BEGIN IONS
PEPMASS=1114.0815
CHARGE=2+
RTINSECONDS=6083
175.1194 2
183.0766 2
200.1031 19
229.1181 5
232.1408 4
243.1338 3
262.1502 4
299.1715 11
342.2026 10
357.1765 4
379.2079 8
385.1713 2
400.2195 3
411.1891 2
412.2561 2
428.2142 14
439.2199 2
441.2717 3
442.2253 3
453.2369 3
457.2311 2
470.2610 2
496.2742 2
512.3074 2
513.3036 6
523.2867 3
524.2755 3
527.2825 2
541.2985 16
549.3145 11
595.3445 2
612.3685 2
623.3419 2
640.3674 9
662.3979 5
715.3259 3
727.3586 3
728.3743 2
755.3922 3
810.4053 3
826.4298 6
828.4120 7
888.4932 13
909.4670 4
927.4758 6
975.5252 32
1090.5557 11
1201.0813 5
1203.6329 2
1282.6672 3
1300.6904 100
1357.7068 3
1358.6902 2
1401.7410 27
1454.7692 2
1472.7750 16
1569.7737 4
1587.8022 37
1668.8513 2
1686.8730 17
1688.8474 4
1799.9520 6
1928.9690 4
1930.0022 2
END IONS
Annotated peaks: 175.12 y1, 888.49 y8, 975.53 y9, 1090.56 y10, 1203.63 y11, 1300.69 y12, 1401.74 y13, 1472.78 y14, 1587.80 y15, 1686.87 y16, 1799.95 y17, 200.10 b2, 299.17 b3, 428.21 b4, 541.30 b5, 640.37 b6, 755.39 b7, 826.43 b8, 927.48 b9, 1454.77 y14-H2O, 728.37 y14-NH3^2+, 1668.85 y16-H2O, 183.08 b2-NH3, 411.19 b4-NH3, 523.29 b5-H2O, 524.28 b5-NH3, 623.34 b6-NH3, 909.47 b9-H2O, 400.22 a4, 513.30 a5, 612.37 a6, 229.12 internal VE, 243.13 internal EL, 342.20 internal VEL, 357.18 internal QVE, 385.17 internal DATP, 441.27 internal VELV, 457.23 internal ELVD, 470.26 internal QVEL, 496.27 internal PDIGI
Candidate sequences:
#1 AQVELVDATPIDSPDIGIFAR, 99%
PTMs: none
Elemental formula: C99H159N25O33
Calculated mass: 2226.1532 Da
Protein: TolC family protein (EHO51_19025, A0A3G8MAL5)
Residues: 283-303
Measured neutral mass: 2226.148 Da
Residues whose order the peaks leave open: A1-Q2, P14-A20

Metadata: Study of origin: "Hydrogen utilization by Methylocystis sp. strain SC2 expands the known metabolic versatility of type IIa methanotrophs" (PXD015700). organism=Methylocystis hydrogenophila. Experimental condition: strain: SC2; material: cells. The protein sample was treated with trypsin for digestion. Measurements were performed with Q Exactive as the instrument.